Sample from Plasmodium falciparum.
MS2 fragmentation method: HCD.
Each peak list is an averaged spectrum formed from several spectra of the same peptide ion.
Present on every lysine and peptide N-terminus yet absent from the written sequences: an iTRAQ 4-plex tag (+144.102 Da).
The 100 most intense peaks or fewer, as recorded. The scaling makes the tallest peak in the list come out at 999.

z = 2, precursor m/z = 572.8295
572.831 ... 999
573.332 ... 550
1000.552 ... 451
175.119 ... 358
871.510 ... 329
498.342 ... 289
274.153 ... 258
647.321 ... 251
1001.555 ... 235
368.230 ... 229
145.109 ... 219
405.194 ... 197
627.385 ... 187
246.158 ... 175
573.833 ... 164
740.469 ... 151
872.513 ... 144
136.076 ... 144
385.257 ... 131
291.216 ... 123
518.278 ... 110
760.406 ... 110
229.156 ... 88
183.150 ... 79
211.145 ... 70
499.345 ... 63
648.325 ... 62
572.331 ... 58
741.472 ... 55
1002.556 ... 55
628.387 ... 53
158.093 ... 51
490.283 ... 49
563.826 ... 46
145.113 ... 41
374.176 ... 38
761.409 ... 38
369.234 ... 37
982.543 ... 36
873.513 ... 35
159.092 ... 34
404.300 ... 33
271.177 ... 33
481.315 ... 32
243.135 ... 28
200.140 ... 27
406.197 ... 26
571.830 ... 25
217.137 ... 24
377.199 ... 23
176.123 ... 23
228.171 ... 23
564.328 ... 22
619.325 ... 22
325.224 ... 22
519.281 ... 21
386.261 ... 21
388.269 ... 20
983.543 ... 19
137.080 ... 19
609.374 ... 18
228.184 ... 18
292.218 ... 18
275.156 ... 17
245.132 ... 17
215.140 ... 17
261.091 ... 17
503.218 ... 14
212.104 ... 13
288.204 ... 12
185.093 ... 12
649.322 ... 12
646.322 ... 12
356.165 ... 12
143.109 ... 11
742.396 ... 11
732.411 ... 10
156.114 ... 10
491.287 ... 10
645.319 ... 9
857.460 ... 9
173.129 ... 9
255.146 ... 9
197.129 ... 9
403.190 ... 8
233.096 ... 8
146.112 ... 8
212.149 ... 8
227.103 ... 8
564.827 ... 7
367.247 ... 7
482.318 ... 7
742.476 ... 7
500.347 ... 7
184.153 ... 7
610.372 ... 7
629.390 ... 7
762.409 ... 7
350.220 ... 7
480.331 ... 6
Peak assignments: 145.109 tag ion, 146.112 tag ion M+1, 158.093 y_1-NH3, 175.119 y_1, 176.123 y_1 M+1, 183.150 internal LP-CO, 184.153 internal LP-CO M+1, 211.145 internal LP, 212.149 internal LP M+1, 215.140 internal IE-CO, 217.137 internal MI-CO, 243.135 internal IE, 245.132 internal MI, 246.158 a_1, 271.177 y_2-NH3, 274.153 b_1, 275.156 b_1 M+1, 288.204 y_2, 356.165 internal MIE-H2O, 367.247 y_3-H2O, 368.230 y_3-NH3, 369.234 y_3-NH3 M+1, 374.176 internal MIE, 377.199 a_2, 385.257 y_3, 386.261 y_3 M+1, 405.194 b_2, 406.197 b_2 M+1, 480.331 y_4-H2O, 481.315 y_4-NH3, 482.318 y_4-NH3 M+1, 490.283 a_3, 491.287 a_3 M+1, 498.342 y_4, 499.345 y_4 M+1, 500.347 y_4 M+2, 518.278 b_3, 519.281 b_3 M+1, 563.826 parent-H2O++, 564.328 parent-H2O++ M+1, 564.827 parent-H2O++ M+2, 572.831 parent++, 573.332 parent++ M+1, 573.833 parent++ M+2, 609.374 y_5-H2O, 610.372 y_5-H2O M+1, 619.325 a_4, 627.385 y_5, 628.387 y_5 M+1, 629.390 y_5 M+2, 647.321 b_4, 648.325 b_4 M+1, 649.322 b_4 M+2, 732.411 a_5, 740.469 y_6, 741.472 y_6 M+1, 742.396 b_5-H2O, 742.476 y_6 M+2, 760.406 b_5, 761.409 b_5 M+1, 762.409 b_5 M+2, 857.460 b_6, 871.510 y_7, 872.513 y_7 M+1, 873.513 y_7 M+2
Rank 1: EMIELPLR
Confidence: 99%
Formula: C48[13C]3H89N12[15N]O14S
Calculated mass: 1143.6444 Da
Share of listed intensity explained: 79%
Residues the ladder does not order: none